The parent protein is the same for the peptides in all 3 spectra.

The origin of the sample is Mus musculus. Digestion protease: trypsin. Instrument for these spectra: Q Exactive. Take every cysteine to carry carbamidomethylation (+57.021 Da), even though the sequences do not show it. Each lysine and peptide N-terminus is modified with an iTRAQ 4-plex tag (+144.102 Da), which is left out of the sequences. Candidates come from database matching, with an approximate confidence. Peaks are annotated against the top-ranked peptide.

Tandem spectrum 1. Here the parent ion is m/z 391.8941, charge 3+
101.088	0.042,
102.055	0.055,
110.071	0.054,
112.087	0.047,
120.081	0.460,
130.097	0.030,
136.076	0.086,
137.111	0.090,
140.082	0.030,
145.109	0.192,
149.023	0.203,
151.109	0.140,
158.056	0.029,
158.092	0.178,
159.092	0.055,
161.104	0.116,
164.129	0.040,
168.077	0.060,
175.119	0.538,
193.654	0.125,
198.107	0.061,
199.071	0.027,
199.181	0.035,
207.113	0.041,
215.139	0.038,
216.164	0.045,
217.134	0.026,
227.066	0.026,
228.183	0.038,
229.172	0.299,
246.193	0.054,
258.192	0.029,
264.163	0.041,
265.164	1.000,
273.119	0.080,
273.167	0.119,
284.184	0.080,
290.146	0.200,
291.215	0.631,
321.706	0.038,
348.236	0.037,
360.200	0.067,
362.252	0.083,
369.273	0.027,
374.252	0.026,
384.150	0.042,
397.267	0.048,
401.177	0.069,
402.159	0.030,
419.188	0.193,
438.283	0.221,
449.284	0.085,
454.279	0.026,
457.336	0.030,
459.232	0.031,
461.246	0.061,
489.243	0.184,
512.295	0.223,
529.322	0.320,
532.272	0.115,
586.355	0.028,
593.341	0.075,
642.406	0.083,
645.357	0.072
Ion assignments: 265.164: b3²⁺ | 175.119: y1 | 529.322: b3 | 512.295: b3-NH3 | 290.146: y2 | 419.188: y3 | 145.109: whole tag | 158.092: y1-NH3 | 151.109: b1²⁺ | 532.272: y4 | 642.406: b4 | 273.119: y2-NH3 | 645.357: y5 | 401.177: y3-H2O | 102.055: immonium E | 397.267: b2-NH3 | 112.087: immonium R-NH3 | 321.706: b4²⁺ | 402.159: y3-NH3
Match: RLDLLEDR
P(correct): 0.99
Next best: none

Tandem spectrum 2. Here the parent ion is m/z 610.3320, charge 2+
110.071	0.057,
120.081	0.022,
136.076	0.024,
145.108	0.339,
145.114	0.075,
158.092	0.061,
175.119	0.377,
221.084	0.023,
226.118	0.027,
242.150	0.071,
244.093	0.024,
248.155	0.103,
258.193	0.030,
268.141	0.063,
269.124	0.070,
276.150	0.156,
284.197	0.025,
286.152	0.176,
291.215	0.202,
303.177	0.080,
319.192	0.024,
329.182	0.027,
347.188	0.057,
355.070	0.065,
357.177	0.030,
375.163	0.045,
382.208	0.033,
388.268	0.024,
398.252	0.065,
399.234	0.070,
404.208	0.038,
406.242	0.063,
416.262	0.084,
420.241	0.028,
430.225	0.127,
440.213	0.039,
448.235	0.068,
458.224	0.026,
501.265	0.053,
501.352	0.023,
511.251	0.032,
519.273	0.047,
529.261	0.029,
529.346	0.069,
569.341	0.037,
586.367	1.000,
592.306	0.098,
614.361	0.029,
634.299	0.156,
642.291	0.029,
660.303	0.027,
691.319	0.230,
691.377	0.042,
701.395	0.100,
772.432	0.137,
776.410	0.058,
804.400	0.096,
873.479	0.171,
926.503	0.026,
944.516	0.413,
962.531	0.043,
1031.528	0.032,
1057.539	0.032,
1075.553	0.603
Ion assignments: 586.367: y5 | 944.516: y9 | 175.119: y1 | 145.108: whole tag | 691.319: b6 | 286.152: y2-NH3 | 873.479: y8 | 634.299: b5 | 276.150: b1 | 772.432: y7 | 430.225: b3-H2O | 248.155: a1 | 701.395: y6 | 804.400: b7 | 416.262: y3 | 303.177: y2 | 242.150: IQ internal | 399.234: y3-NH3 | 529.346: y4 | 448.235: b3 | 398.252: y3-H2O | 158.092: y1-NH3 | 776.410: a7 | 347.188: b2 | 501.265: b4-H2O | 519.273: b4 | 569.341: y5-NH3 | 357.177: ADGL internal | 420.241: a3 | 926.503: y9-H2O | 284.197: GLI internal | 319.192: a2 | 244.093: ADG internal
Match: MATADGLIQR
P(correct): 0.99
Next best: none

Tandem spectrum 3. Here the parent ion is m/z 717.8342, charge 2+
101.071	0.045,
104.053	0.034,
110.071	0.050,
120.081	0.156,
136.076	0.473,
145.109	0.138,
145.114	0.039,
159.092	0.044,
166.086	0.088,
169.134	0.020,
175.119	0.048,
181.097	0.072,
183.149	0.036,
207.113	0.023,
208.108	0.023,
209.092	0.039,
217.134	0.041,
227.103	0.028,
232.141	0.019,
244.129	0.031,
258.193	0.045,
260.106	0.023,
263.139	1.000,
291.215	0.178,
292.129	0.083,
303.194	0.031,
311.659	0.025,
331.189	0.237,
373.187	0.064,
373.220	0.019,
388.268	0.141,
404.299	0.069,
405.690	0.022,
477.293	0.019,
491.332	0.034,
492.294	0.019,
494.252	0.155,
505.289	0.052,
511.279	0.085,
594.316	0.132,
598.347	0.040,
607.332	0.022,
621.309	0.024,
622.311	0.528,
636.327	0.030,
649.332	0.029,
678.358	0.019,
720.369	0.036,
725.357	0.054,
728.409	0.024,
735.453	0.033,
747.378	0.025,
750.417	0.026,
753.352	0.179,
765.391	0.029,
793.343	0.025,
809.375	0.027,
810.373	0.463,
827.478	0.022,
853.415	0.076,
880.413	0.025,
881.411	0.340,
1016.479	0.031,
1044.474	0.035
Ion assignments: 263.139: y2 | 622.311: b3 | 136.076: immonium Y | 810.373: b5 | 881.411: b6 | 331.189: b1 | 753.352: b4 | 120.081: immonium F | 494.252: b2 | 145.109: whole tag | 594.316: a3 | 166.086: y1 | 292.129: YQ internal | 853.415: a6 | 373.187: y3-H2O | 725.357: a4 | 101.071: immonium Q | 159.092: immonium W | 1044.474: b7 | 104.053: immonium M | 1016.479: a7 | 303.194: a1 | 793.343: b5-NH3 | 260.106: QM internal
Match: WYQMGAYQPF
P(correct): 0.99
Next best: none

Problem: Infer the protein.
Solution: Neutral alpha-glucosidase AB (Ganab, Q8BHN3).

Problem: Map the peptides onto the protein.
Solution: RLDLLEDR (157-164), MATADGLIQR (581-590), WYQMGAYQPF (663-672).

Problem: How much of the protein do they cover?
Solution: They cover 28 of 944 residues (3%).